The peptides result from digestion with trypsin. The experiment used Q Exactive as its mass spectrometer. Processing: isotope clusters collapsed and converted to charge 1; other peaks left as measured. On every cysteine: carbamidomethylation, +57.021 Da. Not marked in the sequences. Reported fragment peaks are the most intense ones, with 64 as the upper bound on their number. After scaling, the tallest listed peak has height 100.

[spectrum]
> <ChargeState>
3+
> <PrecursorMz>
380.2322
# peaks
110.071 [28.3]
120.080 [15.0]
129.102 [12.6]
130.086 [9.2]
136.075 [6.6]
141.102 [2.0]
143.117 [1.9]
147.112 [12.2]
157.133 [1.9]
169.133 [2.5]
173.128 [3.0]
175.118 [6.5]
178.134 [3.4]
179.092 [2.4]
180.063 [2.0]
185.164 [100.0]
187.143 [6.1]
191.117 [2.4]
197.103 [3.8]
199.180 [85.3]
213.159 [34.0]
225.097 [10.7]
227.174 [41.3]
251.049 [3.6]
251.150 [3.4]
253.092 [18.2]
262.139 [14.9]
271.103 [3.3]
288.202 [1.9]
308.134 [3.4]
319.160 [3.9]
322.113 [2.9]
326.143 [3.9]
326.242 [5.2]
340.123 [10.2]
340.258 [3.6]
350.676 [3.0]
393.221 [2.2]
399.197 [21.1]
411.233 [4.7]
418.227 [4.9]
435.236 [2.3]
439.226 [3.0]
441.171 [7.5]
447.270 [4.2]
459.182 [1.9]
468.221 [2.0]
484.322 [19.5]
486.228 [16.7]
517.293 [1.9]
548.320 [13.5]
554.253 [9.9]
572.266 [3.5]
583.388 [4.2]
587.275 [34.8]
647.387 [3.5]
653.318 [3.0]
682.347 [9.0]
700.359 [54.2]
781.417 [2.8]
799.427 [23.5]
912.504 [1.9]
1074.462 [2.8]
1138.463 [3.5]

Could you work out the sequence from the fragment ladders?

A precursor at m/z 380.2322 with charge 3+ means a neutral mass of 1137.675 Da.

The y ions, taken from the C-terminus, build up from water plus a proton (19.018):
y1 147.112: +128.094 = K
y2 262.139: +115.027 = D
y3 399.197: +137.058 = H
y4 486.228: +87.031 = S
y5 587.275: +101.047 = T
y6 700.359: +113.084 = L/I
y7 799.427: +99.068 = V
y8 912.504: +113.077 = L/I
Between the last y ion and the whole peptide (MH+): 226.18 = possibly L/I + L/I

Stepping through the b ions from the N-terminus, beginning from a proton (1.007):
b2 227.174: +226.167 = possibly L/I + L/I
b3 340.258: +113.084 = L/I

Putting the steps together: [gap 226.167]LVLTSHDK. This is not a full sequence. L stands for leucine or isoleucine, which have the same mass.

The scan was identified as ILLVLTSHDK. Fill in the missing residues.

226.167: IL, 226.168 by calculation
Its calculated mass is 1137.676 Da, and the precursor gives 1137.675.

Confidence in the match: 99%
What each peak is: {"110.071": "imm(H)", "129.102": "y1-H2O", "130.086": "y1-NH3", "147.112": "y1", "185.164": "int LV-CO", "197.103": "int SH-CO", "199.180": "a2", "213.159": "int LV", "225.097": "int SH", "227.174": "b2", "253.092": "int HD", "262.139": "y2", "308.134": "int TSH-H2O", "322.113": "int SHD-H2O", "326.143": "int TSH", "326.242": "int LLV", "340.123": "int SHD", "340.258": "b3", "399.197": "y3", "439.226": "int LTSH", "441.171": "int TSHD", "468.221": "y4-H2O", "486.228": "y4", "587.275": "y5", "682.347": "y6-H2O", "700.359": "y6", "781.417": "y7-H2O", "799.427": "y7", "912.504": "y8"}